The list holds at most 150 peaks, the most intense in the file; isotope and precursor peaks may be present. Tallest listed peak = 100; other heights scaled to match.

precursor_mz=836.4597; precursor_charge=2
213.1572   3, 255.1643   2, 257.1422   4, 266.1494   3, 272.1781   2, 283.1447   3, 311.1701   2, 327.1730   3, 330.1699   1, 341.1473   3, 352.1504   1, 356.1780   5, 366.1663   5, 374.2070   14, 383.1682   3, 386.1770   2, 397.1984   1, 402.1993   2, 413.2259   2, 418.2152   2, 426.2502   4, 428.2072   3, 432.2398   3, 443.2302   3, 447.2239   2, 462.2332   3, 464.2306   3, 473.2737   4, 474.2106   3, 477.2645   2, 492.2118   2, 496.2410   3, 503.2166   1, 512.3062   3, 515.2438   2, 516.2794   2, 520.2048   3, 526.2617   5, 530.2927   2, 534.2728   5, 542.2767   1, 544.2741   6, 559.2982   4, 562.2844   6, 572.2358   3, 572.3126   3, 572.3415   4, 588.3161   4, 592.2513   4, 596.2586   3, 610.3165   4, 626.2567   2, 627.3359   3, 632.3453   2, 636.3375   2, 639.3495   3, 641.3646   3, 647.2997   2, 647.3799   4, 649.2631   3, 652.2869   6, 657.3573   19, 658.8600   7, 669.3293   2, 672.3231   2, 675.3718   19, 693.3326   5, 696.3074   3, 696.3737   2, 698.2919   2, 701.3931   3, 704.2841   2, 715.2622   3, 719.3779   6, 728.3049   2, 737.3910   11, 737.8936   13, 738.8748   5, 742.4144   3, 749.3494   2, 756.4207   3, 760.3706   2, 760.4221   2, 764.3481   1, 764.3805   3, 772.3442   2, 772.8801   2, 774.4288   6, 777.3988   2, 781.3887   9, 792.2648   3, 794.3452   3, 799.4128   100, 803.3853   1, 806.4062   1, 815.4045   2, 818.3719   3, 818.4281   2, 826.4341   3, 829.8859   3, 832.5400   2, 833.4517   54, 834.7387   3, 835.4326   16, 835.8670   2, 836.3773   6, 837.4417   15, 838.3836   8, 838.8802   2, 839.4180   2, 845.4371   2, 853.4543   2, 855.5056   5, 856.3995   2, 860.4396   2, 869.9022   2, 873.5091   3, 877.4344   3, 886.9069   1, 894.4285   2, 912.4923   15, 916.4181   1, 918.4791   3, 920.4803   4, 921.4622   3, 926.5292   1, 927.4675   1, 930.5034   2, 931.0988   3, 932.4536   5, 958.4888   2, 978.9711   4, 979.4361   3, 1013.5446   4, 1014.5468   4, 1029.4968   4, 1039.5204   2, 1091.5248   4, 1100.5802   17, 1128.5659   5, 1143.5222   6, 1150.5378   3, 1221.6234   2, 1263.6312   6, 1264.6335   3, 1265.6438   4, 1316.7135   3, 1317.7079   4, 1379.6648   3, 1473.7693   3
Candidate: VVPLYSTLPPAMQQK - 0.99
PTMs: none | Formula: C77H126N18O21S | Share of listed intensity explained: 36% | Bonds covered: 7 of 14 | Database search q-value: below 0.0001
Explained peaks: 266.15 = int. PPA | 352.15 = int. YST | 374.21 = int. PLY | 473.27 = int. VPLY | 534.27 = y4 | 542.28 = y10-NH3 2+ | 562.28 = int. PLYST | 572.34 = b5 | 641.36 = b6-H2O | 675.37 = int. PLYSTL | 737.39 = y13 2+ | 737.89 = y13 2+ isotope | 742.41 = b7-H2O | 760.42 = b7 | 799.41 = y7 | 855.51 = b8-H2O | 873.51 = b8 | 912.49 = y8 | 1013.54 = y9 | 1014.55 = y9 isotope | 1100.58 = y10 | 1263.63 = y11 | 1264.63 = y11 isotope | 1265.64 = y11 2nd isotope | 1473.77 = y13

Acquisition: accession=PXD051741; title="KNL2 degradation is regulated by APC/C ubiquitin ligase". Sample from Arabidopsis thaliana. The sample: extract: IgG bead affinity purification, in-gel tryptic digest. Proteins were proteolysed with trypsin. Data were collected on maXis.